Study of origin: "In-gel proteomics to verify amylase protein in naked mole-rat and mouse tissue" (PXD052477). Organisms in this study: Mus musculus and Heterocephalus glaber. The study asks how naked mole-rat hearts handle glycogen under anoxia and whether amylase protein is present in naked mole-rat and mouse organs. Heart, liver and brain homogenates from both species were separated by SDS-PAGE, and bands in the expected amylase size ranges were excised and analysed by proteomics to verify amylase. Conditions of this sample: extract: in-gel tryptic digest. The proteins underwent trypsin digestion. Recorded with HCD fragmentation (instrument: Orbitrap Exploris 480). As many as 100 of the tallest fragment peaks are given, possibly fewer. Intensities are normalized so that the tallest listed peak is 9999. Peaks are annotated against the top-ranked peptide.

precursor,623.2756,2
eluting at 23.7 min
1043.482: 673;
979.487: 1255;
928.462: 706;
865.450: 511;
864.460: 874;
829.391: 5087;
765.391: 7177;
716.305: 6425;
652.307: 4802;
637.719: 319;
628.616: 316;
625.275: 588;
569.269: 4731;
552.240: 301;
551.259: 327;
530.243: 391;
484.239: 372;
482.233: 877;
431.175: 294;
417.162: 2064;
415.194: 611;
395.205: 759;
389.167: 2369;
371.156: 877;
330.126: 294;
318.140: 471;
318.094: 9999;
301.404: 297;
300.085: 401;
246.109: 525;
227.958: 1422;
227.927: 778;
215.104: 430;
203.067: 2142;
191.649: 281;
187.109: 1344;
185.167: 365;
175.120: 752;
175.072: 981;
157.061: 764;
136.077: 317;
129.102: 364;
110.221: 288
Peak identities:
y1+ +R 175.12
y3+ +GY 395.21
y4+ +S 482.23
y5+ +S 569.27
y6+ +M(ox) 716.31
y7+ +I 829.39
y7++ 415.19
y8+ +V 928.46
y9+ +D 1043.48
b2+ +SD 203.07
b3+ +D 318.09
b4+ +V 417.16
b5+ +I 530.24
y5-H2O+ 551.26
y5-NH3+ 552.24
y6-CH4SO+ 652.31
y7-CH4SO+ 765.39
y8-CH4SO+ 864.46
y9-CH4SO+ 979.49
b3-H2O+ 300.09
a2+ 175.07
a4+ 389.17
DV-CO internal 187.11
DV internal 215.10
Imm-Y 136.08
What it could be: {"SDDVIM(ox)SSGYR": 0.99}
Theoretical neutral mass: 1244.5343 Da
Precursor error: +1.9 ppm
Explained intensity: 86%
Cleavages seen: 8 of 10
Organism: Heterocephalus glaber